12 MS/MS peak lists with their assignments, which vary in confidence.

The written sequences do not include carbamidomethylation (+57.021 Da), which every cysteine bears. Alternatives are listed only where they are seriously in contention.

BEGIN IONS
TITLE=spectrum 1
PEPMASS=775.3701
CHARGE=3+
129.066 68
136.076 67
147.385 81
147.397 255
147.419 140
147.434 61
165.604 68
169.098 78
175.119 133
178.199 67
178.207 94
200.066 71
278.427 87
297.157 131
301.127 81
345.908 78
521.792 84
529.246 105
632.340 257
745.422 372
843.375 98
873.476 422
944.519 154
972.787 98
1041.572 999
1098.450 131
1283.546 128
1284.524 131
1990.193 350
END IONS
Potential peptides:
1) EYVHYYNEGQPAQLSQELR: 90%
Peak identities:
ion	m/z
Imm-Y	136.076
internal-PA	169.098
y1+	175.119
internal-QPA	297.157
b4+	529.246
y5+	632.340
y6+	745.422
y7+	873.476
y8+	944.519
y9+	1041.572
b8+	1098.450
b10+	1283.546

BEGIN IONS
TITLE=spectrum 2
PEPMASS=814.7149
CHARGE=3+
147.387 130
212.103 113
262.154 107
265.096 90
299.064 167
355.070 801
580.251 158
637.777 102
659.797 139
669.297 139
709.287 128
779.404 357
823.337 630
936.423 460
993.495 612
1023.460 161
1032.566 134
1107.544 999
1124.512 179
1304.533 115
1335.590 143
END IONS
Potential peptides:
1) RSTSLSFVDNPNTSLNESCASR: 90%
Peak identities:
ion	m/z
internal-NP	212.103
y2+	262.154
y5+	580.251
y12-NH3++	659.797
y6+	709.287
b7+	779.404
y7+	823.337
y8+	936.423
b9+	993.495
y9+	1023.460
b10+	1107.544
y10+	1124.512
y12+	1335.590

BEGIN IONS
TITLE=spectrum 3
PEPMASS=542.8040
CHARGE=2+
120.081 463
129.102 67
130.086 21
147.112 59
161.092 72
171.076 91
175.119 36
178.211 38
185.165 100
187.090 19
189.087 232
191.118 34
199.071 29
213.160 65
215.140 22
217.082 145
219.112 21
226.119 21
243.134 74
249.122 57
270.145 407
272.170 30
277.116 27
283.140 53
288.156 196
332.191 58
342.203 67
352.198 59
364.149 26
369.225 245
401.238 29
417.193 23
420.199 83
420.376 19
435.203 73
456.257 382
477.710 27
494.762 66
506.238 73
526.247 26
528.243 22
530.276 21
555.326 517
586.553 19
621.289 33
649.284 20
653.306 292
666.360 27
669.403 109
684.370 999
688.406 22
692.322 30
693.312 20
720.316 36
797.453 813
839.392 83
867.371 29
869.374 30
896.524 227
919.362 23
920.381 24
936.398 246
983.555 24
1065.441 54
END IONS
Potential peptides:
1) TSVIEVSPPR: 99%
Peak identities:
ion	m/z
a2+	161.092
b2-H2O+	171.076
y1+	175.119
internal-VI-CO	185.165
b2+	189.087
internal-VI	213.160
internal-IE-CO	215.140
internal-IE	243.134
b3-H2O+	270.145
y2+	272.170
b3+	288.156
internal-VIE	342.203
y3-NH3+	352.198
y3+	369.225
b4+	401.238
y4+	456.257
b5+	530.276
y5+	555.326
y6-H2O+	666.360
y6+	684.370
y7+	797.453
y8+	896.524
y9+	983.555

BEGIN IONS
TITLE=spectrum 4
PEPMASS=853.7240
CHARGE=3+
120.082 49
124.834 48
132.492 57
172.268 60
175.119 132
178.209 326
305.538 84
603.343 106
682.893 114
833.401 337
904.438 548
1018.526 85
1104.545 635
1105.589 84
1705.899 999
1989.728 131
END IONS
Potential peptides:
1) AM(+15.99)ETGNM(+15.99)FLADEISLADDSVLER: 60%
Peak identities:
ion	m/z
Imm-F	120.082
y1+	175.119
y5+	603.343
y7+	833.401
y8+	904.438
y10+	1104.545

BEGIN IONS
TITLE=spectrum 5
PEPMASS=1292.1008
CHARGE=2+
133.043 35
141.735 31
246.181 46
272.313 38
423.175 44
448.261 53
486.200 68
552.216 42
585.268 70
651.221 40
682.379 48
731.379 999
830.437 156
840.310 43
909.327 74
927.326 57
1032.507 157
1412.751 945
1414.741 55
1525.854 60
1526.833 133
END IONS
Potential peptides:
1) VYCECQSMLPLGLSDVPGEAMVK: 99%
Peak identities:
ion	m/z
Imm-C(cam)	133.043
y2+	246.181
b3+	423.175
y4+	448.261
internal-PGEAM	486.200
b4+	552.216
y7+	731.379
y8+	830.437
b6+	840.310
b7-H2O+	909.327
b7+	927.326
y10+	1032.507
y14+	1412.751
y15+	1525.854

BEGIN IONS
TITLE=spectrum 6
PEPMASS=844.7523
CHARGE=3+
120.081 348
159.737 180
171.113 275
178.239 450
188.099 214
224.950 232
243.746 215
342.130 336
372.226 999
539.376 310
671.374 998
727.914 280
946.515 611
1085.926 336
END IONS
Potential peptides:
1) GLQPEDPEQFFGQIFQPTTPQK: 60%
Peak identities:
ion	m/z
Imm-F	120.081
b2+	171.113
internal-PED	342.130
y3+	372.226
y6+	671.374
y8+	946.515

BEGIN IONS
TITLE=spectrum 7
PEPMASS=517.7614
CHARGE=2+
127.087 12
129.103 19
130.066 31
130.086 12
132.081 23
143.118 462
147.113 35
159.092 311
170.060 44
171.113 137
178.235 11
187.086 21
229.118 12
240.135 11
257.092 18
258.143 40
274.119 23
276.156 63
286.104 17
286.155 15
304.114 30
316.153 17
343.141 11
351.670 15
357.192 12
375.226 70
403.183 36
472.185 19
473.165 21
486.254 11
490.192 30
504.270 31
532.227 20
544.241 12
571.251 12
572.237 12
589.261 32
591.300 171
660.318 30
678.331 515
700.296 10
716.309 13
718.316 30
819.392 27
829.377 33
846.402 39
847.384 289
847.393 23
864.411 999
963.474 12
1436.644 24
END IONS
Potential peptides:
1) AVWSSEVEK: 99%
Peak identities:
ion	m/z
y1-H2O+	129.103
y1-NH3+	130.086
a2+	143.118
y1+	147.113
Imm-W	159.092
b2+	171.113
internal-EV	229.118
y2-H2O+	258.143
internal-WS	274.119
y2+	276.156
internal-SSE-H2O	286.104
internal-VW	286.155
internal-SSE	304.114
internal-SEV	316.153
b3+	357.192
y3+	375.226
internal-SSEV	403.183
y4-H2O+	486.254
internal-WSSE	490.192
y4+	504.270
y5+	591.300
y6-H2O+	660.318
y6+	678.331
y7-H2O+	846.402
y7-NH3+	847.384
y7+	864.411
y8+	963.474

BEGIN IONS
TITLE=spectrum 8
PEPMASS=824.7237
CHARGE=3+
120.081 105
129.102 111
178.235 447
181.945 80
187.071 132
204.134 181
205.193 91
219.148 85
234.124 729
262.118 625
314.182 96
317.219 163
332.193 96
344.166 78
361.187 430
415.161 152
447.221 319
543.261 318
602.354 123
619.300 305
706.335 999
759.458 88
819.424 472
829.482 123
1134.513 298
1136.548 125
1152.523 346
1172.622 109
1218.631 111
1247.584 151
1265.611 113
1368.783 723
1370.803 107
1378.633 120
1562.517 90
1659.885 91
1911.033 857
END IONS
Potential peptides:
1) EGLESELHQELMEQLSTADQGK: 90%
Peak identities:
ion	m/z
y1-H2O+	129.102
b2+	187.071
y2+	204.134
y3-H2O+	314.182
y3+	332.193
y4+	447.221
y6+	619.300
y7+	706.335
y8+	819.424
b10-H2O+	1134.513
b10+	1152.523
b11-H2O+	1247.584
b11+	1265.611
b12-H2O+	1378.633

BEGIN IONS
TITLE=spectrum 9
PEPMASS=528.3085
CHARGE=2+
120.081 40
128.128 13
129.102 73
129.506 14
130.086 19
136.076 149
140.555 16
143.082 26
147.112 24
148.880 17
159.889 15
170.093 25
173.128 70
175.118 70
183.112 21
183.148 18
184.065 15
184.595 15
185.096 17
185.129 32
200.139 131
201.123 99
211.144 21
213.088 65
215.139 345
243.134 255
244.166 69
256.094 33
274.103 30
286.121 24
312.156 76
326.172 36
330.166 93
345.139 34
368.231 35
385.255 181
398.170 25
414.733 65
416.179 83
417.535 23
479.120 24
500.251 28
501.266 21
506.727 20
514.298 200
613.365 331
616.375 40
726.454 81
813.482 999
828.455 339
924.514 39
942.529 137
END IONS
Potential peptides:
1) LESLVEPLR: 99%
Peak identities:
ion	m/z
internal-SL-CO	173.128
y1+	175.118
internal-SL-H2O	183.112
internal-PL-CO	183.148
internal-SL	201.123
internal-PL	211.144
a2+	215.139
b2+	243.134
b3-H2O+	312.156
internal-VEP	326.172
b3+	330.166
y3-NH3+	368.231
y3+	385.255
y4+	514.298
y5+	613.365
y6+	726.454
y7+	813.482
y8-H2O+	924.514
y8+	942.529

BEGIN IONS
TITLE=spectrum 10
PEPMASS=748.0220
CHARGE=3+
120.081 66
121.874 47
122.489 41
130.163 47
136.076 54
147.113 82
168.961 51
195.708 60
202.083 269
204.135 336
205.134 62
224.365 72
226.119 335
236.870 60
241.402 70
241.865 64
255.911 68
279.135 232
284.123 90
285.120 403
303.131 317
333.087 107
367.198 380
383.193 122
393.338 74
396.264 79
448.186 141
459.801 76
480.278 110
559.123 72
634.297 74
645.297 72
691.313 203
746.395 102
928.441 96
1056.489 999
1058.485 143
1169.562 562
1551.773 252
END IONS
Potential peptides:
1) SNTYPQPEGVLGDCMLLYGK: 90%
Peak identities:
ion	m/z
Imm-Y	136.076
y1+	147.113
b2+	202.083
y2+	204.135
internal-PQ	226.119
internal-PEG	284.123
b3-H2O+	285.120
b3+	303.131
internal-GDC	333.087
y3+	367.198
internal-PEGV	383.193
b4-H2O+	448.186
y4+	480.278
b6+	691.313
y9+	1056.489
y10+	1169.562
y14+	1551.773

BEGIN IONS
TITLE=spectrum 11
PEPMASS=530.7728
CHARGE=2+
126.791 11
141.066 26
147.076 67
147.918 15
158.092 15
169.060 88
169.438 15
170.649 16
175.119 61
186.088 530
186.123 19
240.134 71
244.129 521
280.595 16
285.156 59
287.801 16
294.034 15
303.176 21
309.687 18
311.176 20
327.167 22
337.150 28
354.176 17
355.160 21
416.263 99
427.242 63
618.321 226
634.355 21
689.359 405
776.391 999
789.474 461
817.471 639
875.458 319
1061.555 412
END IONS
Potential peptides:
1) ANVSASDLQR: 99%
Peak identities:
ion	m/z
a2+	158.092
b2-NH3+	169.060
y1+	175.119
b2+	186.088
b3+	285.156
y2+	303.176
b4-H2O+	354.176
b4-NH3+	355.160
y3+	416.263
y5+	618.321
y6+	689.359
y7+	776.391
y8+	875.458

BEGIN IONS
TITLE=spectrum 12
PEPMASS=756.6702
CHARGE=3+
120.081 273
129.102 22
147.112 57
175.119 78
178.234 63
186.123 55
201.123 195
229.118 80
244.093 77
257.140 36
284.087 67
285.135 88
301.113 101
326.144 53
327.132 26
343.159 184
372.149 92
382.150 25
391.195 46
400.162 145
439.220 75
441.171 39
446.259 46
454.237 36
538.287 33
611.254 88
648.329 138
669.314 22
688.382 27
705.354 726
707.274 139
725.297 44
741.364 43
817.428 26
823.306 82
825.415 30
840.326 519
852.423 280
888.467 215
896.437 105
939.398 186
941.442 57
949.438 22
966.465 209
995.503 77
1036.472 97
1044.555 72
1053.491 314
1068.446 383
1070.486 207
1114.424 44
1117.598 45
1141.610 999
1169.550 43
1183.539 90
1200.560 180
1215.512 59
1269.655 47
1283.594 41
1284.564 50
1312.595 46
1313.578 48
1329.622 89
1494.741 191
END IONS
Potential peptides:
1) HFDPNNDVEFSNFGGSLSER: 99%
Peak identities:
ion	m/z
Imm-F	120.081
y1+	175.119
internal-SL	201.123
internal-VE	229.118
a2+	257.140
b2+	285.135
internal-PNN	326.144
internal-DPN	327.132
b3-H2O+	382.150
y3+	391.195
b3+	400.162
internal-DPNN	441.171
b5+	611.254
y6+	648.329
y7+	705.354
b6+	725.297
b7-NH3+	823.306
b7+	840.326
y8+	852.423
b8+	939.398
y9-NH3+	949.438
y9+	966.465
y10-NH3+	1036.472
y10+	1053.491
b9+	1068.446
y11-NH3+	1183.539
y11+	1200.560
b10+	1215.512
y12-NH3+	1312.595
y12+	1329.622

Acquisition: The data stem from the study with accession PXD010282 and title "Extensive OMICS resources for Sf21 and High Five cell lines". Organisms in this study: Spodoptera frugiperda and Trichoplusia ni. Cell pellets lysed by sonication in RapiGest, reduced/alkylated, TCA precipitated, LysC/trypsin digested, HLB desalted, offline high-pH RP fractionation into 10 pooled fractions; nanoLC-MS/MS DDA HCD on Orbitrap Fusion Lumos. The proteins had been digested by trypsin. Where isotope peaks gave a fragment's charge, it was converted to its singly charged m/z.